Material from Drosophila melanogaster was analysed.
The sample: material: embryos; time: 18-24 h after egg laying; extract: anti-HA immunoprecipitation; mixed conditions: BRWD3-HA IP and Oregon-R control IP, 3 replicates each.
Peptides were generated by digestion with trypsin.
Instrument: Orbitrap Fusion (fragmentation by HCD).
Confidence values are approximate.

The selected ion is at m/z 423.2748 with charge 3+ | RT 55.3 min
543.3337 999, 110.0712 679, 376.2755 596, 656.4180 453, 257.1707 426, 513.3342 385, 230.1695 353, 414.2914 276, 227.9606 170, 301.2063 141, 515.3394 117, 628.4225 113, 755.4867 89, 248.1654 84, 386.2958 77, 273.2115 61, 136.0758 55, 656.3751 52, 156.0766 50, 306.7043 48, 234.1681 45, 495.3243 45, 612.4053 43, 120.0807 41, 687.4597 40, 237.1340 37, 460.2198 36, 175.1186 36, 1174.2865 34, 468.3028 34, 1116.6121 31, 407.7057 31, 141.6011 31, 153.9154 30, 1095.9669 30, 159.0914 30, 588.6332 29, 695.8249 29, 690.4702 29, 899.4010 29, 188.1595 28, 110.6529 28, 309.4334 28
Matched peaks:
110.0712	imm(H)
230.1695	tag ion
237.1340	internal-VH
257.1707	y2^2
273.2115	a1
301.2063	b1
306.7043	y3^2
376.2755	y1
386.2958	a2
414.2914	b2
495.3243	y2-H2O
513.3342	y2
515.3394	a3
543.3337	b3
612.4053	y3
628.4225	a4
656.4180	b4
755.4867	b5
Hits:
1. [TMT6plex]-AIELVHK[TMT6plex] (0.99)
Monoisotopic mass: 1266.8066 Da
Precursor mass error: -3.1 ppm
Share of listed intensity explained: 82%
Cleavages seen: 6 of 6
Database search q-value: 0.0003
Protein match: AT02348p (UQCR-C2, Q9VV75)
Protein positions: 164-170
Neutral mass: 1266.803 Da
Order taken from the database: none